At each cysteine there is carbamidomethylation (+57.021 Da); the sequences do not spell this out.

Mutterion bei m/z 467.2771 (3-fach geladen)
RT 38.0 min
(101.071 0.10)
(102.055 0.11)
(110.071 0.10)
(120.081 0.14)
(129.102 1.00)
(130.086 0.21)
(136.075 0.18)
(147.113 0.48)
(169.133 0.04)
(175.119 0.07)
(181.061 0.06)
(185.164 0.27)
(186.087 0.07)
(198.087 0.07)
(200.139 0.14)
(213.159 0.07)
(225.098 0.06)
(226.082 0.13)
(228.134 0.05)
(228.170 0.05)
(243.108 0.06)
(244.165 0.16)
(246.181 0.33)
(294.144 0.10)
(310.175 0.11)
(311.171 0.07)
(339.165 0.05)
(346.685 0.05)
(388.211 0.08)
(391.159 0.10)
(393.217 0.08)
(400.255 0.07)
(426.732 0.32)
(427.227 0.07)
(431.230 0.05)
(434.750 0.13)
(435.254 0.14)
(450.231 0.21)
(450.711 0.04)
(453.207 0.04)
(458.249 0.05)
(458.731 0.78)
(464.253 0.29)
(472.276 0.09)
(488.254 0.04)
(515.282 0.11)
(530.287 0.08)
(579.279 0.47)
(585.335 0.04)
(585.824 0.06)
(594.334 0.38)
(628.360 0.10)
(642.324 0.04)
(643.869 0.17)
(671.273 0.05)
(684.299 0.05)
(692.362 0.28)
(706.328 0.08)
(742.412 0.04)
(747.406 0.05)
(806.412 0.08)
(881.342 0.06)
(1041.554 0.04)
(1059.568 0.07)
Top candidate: IVKANEELKEVK
Confidence: 90%
Molecular formula: C62H110N16O20; Calculated monoisotopic mass: 1398.8082 Da; Intensity explained: 37%; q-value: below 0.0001; Order not fixed by the main ion series: A4-E10
Fragment ions: 147.113 y1+; 246.181 y2+; 1059.568 y9+; 530.287 y9++; 594.334 y10++; 643.869 y11++; 213.159 b2+; 129.102 y1-H2O+; 130.086 y1-NH3+; 228.170 y2-H2O+; 1041.554 y9-H2O+; 585.335 y10-H2O++; 585.824 y10-NH3++; 185.164 a2+; 102.055 imm(E)
Probable co-eluting peptide: QNLDAM[Oxidation]VK (2+), giving 243.108 b2+; 393.217 y3+; 464.253 y4+; 579.279 y5+; 692.362 y6+; 806.412 y7+

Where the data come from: Peptides were generated by digestion with trypsin. Acquired on Orbitrap Exploris 480 with HCD.